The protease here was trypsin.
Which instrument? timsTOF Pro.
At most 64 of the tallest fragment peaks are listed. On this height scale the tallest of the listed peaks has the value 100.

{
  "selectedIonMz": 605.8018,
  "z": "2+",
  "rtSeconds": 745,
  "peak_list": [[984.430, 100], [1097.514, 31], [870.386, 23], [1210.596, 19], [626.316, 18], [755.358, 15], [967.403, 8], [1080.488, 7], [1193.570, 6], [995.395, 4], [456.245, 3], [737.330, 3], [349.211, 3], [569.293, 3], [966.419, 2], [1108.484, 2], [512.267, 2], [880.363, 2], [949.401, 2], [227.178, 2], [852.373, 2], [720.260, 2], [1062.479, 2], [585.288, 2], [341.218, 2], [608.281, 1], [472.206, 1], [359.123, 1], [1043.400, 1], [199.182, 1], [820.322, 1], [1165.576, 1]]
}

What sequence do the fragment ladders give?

Precursor m/z 605.8018 at 2+ works out to 1209.589 Da neutral mass.

In the y series, reading runs from the C-terminus and begins at water plus a proton (19.018):
y? 349.211: +330.193 = a stretch of undetermined residues
y? 512.267: +163.056 = Y
y? 569.293: +57.026 = G
y? 626.316: +57.023 = G
y? 755.358: +129.042 = E
y? 870.386: +115.028 = D
y? 984.430: +114.044 = N
y? 1097.514: +113.084 = L/I
MH+ exceeds the last y ion by 113.08, corresponding to L/I

b fragments, read from the N-terminus, starting with one proton (1.007):
b2 227.178: +226.171 = a mass that would fit L/I + L/I
b3 341.218: +114.040 = N
b4 456.245: +115.027 = D
b5 585.288: +129.043 = E

Reading, N- to C-terminus: LLNDEGGY[330.193] (unresolved stretches are given as masses). I and L are not distinguished.

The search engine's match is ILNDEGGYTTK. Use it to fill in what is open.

TTK weighs 330.190, for the gap of 330.193.
The peptide's calculated mass is 1209.588 Da.

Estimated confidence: near certain, 99%
Peak annotations: {"349.211": "y3", "512.267": "y4", "569.293": "y5", "626.316": "y6", "755.358": "y7", "870.386": "y8", "984.430": "y9", "1097.514": "y10", "227.178": "b2", "341.218": "b3", "456.245": "b4", "585.288": "b5", "852.373": "y8-H2O", "966.419": "y9-H2O", "967.403": "y9-NH3", "1080.488": "y10-NH3", "199.182": "a2", "1210.596": "precursor", "359.123": "NDE internal", "472.206": "LNDE internal"}